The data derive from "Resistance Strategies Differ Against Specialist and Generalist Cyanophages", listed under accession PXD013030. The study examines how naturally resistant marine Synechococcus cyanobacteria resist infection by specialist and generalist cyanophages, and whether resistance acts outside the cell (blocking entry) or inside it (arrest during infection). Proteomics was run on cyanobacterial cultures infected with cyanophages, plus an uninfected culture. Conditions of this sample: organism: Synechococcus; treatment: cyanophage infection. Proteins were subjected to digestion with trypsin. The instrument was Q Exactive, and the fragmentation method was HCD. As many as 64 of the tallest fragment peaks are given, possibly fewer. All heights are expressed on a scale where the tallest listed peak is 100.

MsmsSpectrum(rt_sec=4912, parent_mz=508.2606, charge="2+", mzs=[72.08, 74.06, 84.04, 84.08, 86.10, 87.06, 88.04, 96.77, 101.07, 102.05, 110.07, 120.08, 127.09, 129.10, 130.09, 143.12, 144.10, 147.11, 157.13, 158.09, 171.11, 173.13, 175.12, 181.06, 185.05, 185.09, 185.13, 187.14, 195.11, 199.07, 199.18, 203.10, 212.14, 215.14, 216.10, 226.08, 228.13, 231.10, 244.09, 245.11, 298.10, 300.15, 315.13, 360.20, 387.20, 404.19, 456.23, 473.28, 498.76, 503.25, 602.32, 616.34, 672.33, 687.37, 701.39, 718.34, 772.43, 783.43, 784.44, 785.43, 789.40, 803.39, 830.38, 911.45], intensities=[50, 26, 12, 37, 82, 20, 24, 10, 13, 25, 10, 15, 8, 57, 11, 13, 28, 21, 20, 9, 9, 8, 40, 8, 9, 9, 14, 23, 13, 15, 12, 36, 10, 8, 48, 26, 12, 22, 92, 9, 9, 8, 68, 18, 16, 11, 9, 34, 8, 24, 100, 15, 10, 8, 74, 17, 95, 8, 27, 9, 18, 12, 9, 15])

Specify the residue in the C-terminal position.
Arginine, i.e. R.

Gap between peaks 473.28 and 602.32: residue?
Observed 129.04, residue mass 129.04, matched to glutamate (E).

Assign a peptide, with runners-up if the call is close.
NEAVELANR - 99%

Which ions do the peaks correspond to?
[(72.08, "imm(V)"), (84.04, "imm(E-H2O)"), (86.10, "imm(L/I)"), (87.06, "a1"), (102.05, "imm(E)"), (143.12, "internal-AV-CO"), (157.13, "internal-LA-CO"), (158.09, "y1-NH3"), (171.11, "internal-AV"), (175.12, "y1"), (185.13, "internal-LA"), (216.10, "a2"), (226.08, "b2-H2O"), (244.09, "b2"), (298.10, "b3-NH3"), (300.15, "internal-EAV"), (315.13, "b3"), (360.20, "y3"), (473.28, "y4"), (602.32, "y5"), (701.39, "y6"), (772.43, "y7")]

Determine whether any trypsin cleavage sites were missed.
Missed cleavages: none.

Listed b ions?
b2 and b3.